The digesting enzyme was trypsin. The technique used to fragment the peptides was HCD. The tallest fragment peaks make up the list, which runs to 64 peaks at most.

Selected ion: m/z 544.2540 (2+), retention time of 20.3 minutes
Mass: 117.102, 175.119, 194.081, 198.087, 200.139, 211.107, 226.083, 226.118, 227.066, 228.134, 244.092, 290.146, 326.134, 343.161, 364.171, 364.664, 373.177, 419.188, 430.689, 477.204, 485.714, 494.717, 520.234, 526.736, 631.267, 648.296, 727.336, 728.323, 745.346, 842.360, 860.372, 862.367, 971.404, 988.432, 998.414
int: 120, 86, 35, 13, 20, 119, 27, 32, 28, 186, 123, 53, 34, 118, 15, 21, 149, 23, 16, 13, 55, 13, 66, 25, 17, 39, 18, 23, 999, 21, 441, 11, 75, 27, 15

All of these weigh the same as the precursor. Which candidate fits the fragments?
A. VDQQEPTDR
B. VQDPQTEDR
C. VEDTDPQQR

Choose B, VQDPQTEDR.

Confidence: 99%
Ions assigned: 175.119 -> y1 | 200.139 -> a2 | 211.107 -> b2-NH3 | 226.118 -> internal-PQ | 228.134 -> b2 | 244.092 -> internal-QD | 290.146 -> y2 | 326.134 -> b3-NH3 | 343.161 -> b3 | 364.171 -> y6-H2O²⁺ | 364.664 -> y6-NH3²⁺ | 373.177 -> y6²⁺ | 419.188 -> y3 | 430.689 -> y7²⁺ | 485.714 -> y8-H2O²⁺ | 494.717 -> y8²⁺ | 520.234 -> y4 | 631.267 -> y5-NH3 | 648.296 -> y5 | 727.336 -> y6-H2O | 728.323 -> y6-NH3 | 745.346 -> y6 | 842.360 -> y7-H2O | 860.372 -> y7 | 971.404 -> y8-NH3 | 988.432 -> y8